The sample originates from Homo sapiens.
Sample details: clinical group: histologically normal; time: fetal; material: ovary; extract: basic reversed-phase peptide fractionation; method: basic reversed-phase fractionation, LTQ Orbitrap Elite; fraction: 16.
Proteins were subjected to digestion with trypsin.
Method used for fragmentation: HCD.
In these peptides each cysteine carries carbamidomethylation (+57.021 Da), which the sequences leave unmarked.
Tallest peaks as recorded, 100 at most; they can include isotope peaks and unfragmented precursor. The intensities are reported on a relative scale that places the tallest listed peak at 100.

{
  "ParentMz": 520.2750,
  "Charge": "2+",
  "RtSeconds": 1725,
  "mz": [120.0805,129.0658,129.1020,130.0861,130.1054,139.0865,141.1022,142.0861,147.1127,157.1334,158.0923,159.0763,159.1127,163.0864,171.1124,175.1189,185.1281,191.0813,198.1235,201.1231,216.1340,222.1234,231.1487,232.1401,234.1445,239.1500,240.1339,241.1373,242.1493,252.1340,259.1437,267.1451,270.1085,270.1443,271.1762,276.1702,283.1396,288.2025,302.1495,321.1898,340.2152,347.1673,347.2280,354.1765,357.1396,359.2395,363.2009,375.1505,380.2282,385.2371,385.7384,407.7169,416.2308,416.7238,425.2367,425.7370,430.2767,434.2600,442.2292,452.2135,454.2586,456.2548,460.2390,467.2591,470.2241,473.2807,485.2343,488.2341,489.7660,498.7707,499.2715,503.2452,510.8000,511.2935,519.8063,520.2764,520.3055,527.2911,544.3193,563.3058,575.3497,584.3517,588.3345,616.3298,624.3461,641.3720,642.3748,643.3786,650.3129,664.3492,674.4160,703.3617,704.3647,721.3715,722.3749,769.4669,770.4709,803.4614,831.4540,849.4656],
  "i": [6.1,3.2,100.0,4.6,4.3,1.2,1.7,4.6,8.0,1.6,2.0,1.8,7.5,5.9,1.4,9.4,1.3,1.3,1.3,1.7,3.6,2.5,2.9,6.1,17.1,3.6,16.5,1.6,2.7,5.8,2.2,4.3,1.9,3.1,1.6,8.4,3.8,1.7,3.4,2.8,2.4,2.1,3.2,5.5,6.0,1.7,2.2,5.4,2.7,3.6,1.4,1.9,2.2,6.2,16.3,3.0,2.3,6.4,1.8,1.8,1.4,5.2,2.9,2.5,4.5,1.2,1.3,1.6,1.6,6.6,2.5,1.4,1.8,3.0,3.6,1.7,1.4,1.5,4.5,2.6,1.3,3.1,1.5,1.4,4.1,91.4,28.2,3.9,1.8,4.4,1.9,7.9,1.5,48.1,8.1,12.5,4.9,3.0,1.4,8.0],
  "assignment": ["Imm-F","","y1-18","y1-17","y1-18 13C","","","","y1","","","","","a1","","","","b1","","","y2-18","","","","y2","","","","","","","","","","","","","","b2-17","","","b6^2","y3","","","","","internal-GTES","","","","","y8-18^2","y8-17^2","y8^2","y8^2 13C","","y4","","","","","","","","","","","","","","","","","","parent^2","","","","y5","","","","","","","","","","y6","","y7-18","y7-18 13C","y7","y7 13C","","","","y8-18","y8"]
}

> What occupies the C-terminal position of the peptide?
K, lysine.

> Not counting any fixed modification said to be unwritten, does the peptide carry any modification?
Yes - carbamylation on the N-terminus.

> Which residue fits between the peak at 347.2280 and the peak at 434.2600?
Gap 87.0320: serine (S), residue mass 87.0320.

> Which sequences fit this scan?
[Carbamyl]-FKGTESISK (high)

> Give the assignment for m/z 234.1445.
m/z 234.1445 corresponds to y2, i.e. the last 2 residues (SK), charge 1+.

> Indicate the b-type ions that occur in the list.
b1 and b6.

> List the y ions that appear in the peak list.
y1, y2, y3, y4, y5, y6, y7 and y8.